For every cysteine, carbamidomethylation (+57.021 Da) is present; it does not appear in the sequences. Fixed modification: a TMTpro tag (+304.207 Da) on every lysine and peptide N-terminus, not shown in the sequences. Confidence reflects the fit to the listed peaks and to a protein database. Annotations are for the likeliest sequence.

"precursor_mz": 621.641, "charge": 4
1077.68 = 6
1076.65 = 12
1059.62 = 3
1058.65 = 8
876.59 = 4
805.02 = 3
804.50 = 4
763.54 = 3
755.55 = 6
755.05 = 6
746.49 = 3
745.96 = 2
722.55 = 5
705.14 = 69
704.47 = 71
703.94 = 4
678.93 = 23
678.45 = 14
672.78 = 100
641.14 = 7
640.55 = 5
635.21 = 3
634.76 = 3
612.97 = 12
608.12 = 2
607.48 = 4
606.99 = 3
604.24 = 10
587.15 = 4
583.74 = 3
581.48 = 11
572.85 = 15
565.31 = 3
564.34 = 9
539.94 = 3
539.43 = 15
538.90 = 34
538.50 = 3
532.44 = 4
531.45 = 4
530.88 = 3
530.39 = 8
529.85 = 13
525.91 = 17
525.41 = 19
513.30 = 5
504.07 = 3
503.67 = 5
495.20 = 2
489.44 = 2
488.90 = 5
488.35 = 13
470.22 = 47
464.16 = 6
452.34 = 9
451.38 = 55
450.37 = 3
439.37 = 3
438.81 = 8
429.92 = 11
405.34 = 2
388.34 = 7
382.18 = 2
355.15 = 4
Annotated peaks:
451.38 → y1 +K
564.34 → y2 +I
722.55 → y4 +GT
1076.65 → y7 +PEQ
538.90 → y7^2+
755.05 → y8^2+ +K
804.50 → y9^2+ +V
763.54 → b4
876.59 → b5 +L
488.35 → b6^2+ +V
704.47 → b7^2+ +K
529.85 → y7-H2O^2+
452.34 → y1 isotope
565.31 → y2 isotope
1077.68 → y7 isotope
Peptide call: LLMTLVKPEQGTIK
Probability correct: 99%
PTMs: only the fixed ones | Molecular formula: C95[13C]21H202N20[15N]6O29S | Theoretical neutral mass: 2482.5378 Da | Explained intensity: 33% | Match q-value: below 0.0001 | Protein: Putative AMINO-ACID ATP-BINDING ABC TRANSPORTER PROTEIN (KY5_2975, A0A291Q941) | Measured neutral mass: 2482.535 Da | Residues the ladder does not order: L1-T4, P8-Q10, G11-T12

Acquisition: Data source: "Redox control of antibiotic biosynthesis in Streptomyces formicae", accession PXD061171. Material from Streptomyces formicae was analysed. Experimental condition: material: whole-cell biomass; medium: SFM agar; time: 5 days growth. The proteins underwent trypsin digestion. Mass spectrometer: Orbitrap Eclipse. Fragmentation method: CID. Fragment masses are of low resolution, good to about 0.5 m/z.